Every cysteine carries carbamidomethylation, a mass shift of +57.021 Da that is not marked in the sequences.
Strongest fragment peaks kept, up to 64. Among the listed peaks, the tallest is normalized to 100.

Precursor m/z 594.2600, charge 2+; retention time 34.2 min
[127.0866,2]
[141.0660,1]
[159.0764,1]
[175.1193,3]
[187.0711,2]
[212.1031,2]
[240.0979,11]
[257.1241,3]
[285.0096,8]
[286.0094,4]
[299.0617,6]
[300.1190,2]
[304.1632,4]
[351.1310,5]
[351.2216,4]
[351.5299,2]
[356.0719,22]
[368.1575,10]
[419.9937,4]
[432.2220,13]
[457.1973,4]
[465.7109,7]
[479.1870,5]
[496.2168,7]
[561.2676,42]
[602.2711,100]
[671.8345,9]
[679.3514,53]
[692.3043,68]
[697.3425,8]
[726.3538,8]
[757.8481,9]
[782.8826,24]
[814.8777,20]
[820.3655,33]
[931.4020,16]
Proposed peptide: (-17.03)-QQQQMEQER
Probability: 99%
PTMs: cyclisation to pyroglutamate on the N-terminus
Molecular formula: C46H74N16O19S
Protein's organism: Homo sapiens
Ion assignments:
175.1193 y1
212.1031 a2
240.0979 b2
257.1241 internal QQ
304.1632 y2
351.1310 b3-NH3
368.1575 b3
432.2220 y3
465.7109 y7-H2O++
479.1870 b4-NH3
496.2168 b4
561.2676 y4
692.3043 y5
820.3655 y6
931.4020 y7-NH3

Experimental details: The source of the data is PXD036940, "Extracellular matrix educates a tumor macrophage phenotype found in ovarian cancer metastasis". Sample source (organism): Homo sapiens. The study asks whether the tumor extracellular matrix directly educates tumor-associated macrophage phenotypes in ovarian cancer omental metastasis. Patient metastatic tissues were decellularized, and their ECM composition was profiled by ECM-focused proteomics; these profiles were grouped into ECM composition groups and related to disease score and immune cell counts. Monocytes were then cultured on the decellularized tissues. Decellularized tissue sections; ECM enriched, solubilized in 8 M urea, reduced, alkylated, Lys-C and trypsin digested; label-free nanoUPLC-MS/MS (Orbitrap), Mascot search. Sample conditions: clinical group: ovarian cancer metastasis; extract: ECM enrichment, urea solubilization, trypsin digest. The protein sample was treated with trypsin for digestion. Tandem mass spectra were obtained on Q Exactive.